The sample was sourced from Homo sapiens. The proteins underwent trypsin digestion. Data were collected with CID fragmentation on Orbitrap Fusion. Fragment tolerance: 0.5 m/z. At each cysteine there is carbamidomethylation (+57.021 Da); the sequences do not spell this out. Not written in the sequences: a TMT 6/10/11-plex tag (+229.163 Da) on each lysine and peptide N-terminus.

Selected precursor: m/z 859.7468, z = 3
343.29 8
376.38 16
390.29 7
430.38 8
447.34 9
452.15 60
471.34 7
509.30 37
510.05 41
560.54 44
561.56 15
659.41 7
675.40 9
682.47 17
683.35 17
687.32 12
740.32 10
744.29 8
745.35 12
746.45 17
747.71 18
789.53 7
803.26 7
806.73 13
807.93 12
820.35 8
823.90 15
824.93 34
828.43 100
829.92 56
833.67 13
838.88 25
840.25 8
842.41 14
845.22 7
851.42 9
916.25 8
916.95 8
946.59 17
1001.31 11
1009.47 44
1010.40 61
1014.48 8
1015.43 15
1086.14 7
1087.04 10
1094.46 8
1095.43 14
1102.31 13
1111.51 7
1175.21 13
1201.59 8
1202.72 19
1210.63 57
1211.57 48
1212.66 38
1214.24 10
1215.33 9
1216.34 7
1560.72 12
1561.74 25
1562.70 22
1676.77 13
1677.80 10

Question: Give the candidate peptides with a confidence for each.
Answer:
#1 CCHGDLLECADDRADLAK, probability 0.99

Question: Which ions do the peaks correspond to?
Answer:
452.15  y6 2+
1009.47  b15 2+
560.54  y3
509.30  y7 2+
682.47  y10 2+
746.45  y5
376.38  y1
561.56  y3 M+1
1560.72  b11
687.32  b3
675.40  y4
447.34  y2
430.38  b5 2+ or y2-NH3
1094.46  y17 2+
744.29  b4
1014.48  y16 2+
659.41  a3
803.26  y12 2+
390.29  b1

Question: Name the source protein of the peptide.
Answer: Albumin (ALB, P02768), residues 269 to 286 (not unique: other genes encoding it, 1).

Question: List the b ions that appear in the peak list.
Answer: b1, b3, b4, b11 and b15.

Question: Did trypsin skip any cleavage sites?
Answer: Yes; the enzyme missed 1, after R13.

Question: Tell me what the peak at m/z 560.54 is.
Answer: m/z: 560.54 | Ion: y3 | Description: the last 3 residues (LAK), charge 1+